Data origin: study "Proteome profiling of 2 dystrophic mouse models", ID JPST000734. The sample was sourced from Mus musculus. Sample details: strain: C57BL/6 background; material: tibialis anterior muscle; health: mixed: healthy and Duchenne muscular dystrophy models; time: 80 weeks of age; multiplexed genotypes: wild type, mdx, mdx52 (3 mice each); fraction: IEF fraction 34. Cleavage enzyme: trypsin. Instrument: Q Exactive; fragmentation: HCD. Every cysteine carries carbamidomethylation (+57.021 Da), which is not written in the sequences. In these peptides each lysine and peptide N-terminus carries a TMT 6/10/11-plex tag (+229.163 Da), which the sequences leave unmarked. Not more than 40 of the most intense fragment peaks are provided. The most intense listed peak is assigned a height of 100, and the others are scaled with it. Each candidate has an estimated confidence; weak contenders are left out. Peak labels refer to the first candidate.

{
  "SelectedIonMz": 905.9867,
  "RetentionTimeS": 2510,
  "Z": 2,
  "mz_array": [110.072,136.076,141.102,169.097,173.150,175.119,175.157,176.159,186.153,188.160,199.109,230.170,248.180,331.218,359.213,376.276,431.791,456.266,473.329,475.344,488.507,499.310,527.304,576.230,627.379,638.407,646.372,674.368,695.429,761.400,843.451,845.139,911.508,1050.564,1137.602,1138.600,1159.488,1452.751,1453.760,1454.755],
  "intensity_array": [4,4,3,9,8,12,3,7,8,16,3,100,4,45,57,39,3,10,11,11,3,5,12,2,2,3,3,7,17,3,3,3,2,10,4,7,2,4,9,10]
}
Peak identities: y1 +K at 376.276 | y2 +V at 475.344 | y3 +Y at 638.407 | y4 +G at 695.429 | y7 +PEE at 1050.564 | y8 +S at 1137.602 | y11 +PAF at 1452.751 | b1 +E at 359.213 | b2 +P at 456.266 | b3 +A at 527.304 | b4 +F at 674.368 | b5 +S at 761.400 | a1 at 331.218 | a3 at 499.310 | a4 at 646.372 | int(PA-28) at 141.102 | int(PA) at 169.097 | int(PEEGY) at 576.230 | imm Y at 136.076 | tag ion at 230.170
Peptide: EPAFSPEEGYVK 99%
Elemental formula: C78[13C]8H129N15[15N]2O25; Calculated mass: 1809.9555 Da; Mass error: +1.9 ppm; Share of listed intensity explained: 75%; Cleavages seen: 9 of 11; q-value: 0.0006; Measured neutral mass: 1809.959 Da; Residues whose order the peaks leave open: P6-E8